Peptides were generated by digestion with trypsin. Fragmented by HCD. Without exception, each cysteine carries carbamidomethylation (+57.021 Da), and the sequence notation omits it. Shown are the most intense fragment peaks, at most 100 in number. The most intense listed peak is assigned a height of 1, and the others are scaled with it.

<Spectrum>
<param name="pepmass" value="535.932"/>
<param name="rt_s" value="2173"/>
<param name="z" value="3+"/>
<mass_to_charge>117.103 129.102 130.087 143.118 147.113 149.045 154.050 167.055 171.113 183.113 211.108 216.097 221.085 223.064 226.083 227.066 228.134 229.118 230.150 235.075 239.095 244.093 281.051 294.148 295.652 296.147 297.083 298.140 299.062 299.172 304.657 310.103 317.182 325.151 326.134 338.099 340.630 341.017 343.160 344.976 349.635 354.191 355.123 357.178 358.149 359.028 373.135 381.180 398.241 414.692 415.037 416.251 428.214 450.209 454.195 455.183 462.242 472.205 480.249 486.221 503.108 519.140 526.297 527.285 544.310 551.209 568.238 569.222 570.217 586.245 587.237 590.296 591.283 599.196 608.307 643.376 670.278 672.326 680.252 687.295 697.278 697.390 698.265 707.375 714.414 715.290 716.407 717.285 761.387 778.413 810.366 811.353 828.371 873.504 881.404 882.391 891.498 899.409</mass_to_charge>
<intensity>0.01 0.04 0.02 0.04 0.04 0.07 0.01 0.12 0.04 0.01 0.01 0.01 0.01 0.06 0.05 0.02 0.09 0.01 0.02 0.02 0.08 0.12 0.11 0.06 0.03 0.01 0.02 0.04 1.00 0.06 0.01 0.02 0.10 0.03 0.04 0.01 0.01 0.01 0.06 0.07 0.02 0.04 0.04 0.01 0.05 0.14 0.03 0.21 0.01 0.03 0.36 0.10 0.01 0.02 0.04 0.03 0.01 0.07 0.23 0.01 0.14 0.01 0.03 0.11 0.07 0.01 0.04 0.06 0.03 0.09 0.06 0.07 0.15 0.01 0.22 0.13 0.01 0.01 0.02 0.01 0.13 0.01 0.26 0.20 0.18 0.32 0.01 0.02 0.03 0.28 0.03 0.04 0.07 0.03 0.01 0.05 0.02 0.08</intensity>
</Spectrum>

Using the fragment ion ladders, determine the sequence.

The precursor ion (m/z 535.932, charge 3+) has a neutral mass of 1604.774 Da.

Series: y; read from: C-terminus; start: water plus a proton (19.018):
y1 147.113: +128.095 = K
y2 294.148: +147.035 = M(+15.99)
y3 381.180: +87.032 = S
y4 480.249: +99.069 = V
y5 608.307: +128.058 = Q
y6 707.375: +99.068 = V
y7 778.413: +71.038 = A
y8 891.498: +113.085 = L/I
Difference between MH+ and the last y ion: 714.28 = a gap, left open

In the b series, reading runs from the N-terminus and begins at a proton (1.007):
b2 244.093: +243.086 = a mass that would fit D + Q, or E + N, or G + W
b3 343.160: +99.067 = V
b4 472.205: +129.045 = E
b5 586.245: +114.040 = N
b6 715.290: +129.045 = E
b7 828.371: +113.081 = L/I
b8 899.409: +71.038 = A

So far the sequence reads <243.086>VENELAVQVSM(+15.99)K, with masses in place of the unread parts. I and L are not distinguished.

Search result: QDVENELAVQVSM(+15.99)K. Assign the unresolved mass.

QD accounts for the 243.086 gap (calc. 243.086).
The peptide's calculated mass is 1604.772 Da.

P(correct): 99%
Annotated peaks:
y1 147.113
y2 294.148
y3 381.180
y4 480.249
y5 608.307
y5²⁺ 304.657
y6 707.375
y6²⁺ 354.191
y7 778.413
y8 891.498
b2 244.093
b3 343.160
b4 472.205
b5 586.245
b6 715.290
b7 828.371
b8 899.409
y1-H2O 129.102
y1-NH3 130.087
y2-CH4SO 230.150
y3-CH4SO 317.182
y4-CH4SO 416.251
y4-H2O 462.242
y5-CH4SO 544.310
y5-H2O 590.296
y5-NH3 591.283
y5-H2O²⁺ 295.652
y5-NH3²⁺ 296.147
y6-CH4SO 643.376
y7-CH4SO 714.414
y7-NH3 761.387
b2-H2O 226.083
b2-NH3 227.066
b3-H2O 325.151
b3-NH3 326.134
b4-H2O 454.195
b5-H2O 568.238
b5-NH3 569.222
b6-H2O 697.278
b6-NH3 698.265
b7-H2O 810.366
b7-NH3 811.353
b8-H2O 881.404
b8-NH3 882.391
a2 216.097
a6 687.295
AV-CO internal 143.118
AV internal 171.113
VE-H2O internal 211.108
VQ internal 228.134
VE internal 229.118
SM(+15.99) internal 235.075
AVQ internal 299.172
ENE-H2O internal 355.123
NEL internal 357.178
ENE internal 373.135
AVQV internal 398.241
NELA internal 428.214
ENEL internal 486.221